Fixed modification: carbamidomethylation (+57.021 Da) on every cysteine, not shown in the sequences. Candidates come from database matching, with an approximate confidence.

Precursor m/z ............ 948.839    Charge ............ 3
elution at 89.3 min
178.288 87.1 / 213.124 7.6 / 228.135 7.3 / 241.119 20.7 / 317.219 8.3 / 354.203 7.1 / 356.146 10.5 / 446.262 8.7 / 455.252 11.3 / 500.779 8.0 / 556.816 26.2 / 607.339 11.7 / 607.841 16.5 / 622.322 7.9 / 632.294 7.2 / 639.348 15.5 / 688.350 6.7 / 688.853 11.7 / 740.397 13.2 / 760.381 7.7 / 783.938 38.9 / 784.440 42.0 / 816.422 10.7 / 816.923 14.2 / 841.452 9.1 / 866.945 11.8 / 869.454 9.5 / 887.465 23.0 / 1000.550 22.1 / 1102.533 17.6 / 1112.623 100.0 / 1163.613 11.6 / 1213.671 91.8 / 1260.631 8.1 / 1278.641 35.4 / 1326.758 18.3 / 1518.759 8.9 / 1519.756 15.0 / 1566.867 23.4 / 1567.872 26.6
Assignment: QVSPNLTFIYDPE(me)ITPDDLLLEVAK
Estimated confidence: 90%
Lower-ranked matches: nothing close
Modified residues: methylation on E13; Formula: C131H206N28O42; Share of listed intensity explained: 78%; Bond coverage: 12 of 24; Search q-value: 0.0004; Taxon: Escherichia coli; Order not fixed by the main ion series: Q1-V2, S3-L6, P12-E13, P16-L21, V23-K25
Matched peaks: 213.12 internal PE(me)-CO | 228.14 b2+ | 241.12 internal PE(me) | 317.22 y3+ | 354.20 internal PE(me)I | 356.15 internal DPE(me) | 446.26 y4+ | 455.25 internal PE(me)IT | 556.82 y10++ | 607.34 y11++ | 607.84 y11++ iso1 | 622.32 b6-NH3+ | 639.35 b6+ | 740.40 b7+ | 783.94 y14++ | 784.44 y14++ iso1 | 841.45 y15++ | 869.45 b8-H2O+ | 887.47 b8+ | 1000.55 b9+ | 1112.62 y10+ | 1163.61 b10+ | 1213.67 y11+ | 1260.63 b11-H2O+ | 1278.64 b11+ | 1326.76 y12+ | 1518.76 b13+ | 1519.76 b13+ iso1 | 1566.87 y14+ | 1567.87 y14+ iso1

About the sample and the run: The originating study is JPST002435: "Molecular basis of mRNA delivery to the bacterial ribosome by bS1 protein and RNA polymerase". The sample was taken from Escherichia coli. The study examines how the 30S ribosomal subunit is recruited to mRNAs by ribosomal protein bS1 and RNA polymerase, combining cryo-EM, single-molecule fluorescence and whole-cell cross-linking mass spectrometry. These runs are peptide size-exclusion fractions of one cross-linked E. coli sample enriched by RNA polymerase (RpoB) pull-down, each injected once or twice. Whole-cell cross-linking of E. coli, RpoB pull-down, digestion, peptide size-exclusion chromatography fractionation; LC-MS/MS on Orbitrap Fusion Lumos. Digest: trypsin. The mass spectrometer used was Orbitrap Fusion Lumos, with HCD as the fragmentation method.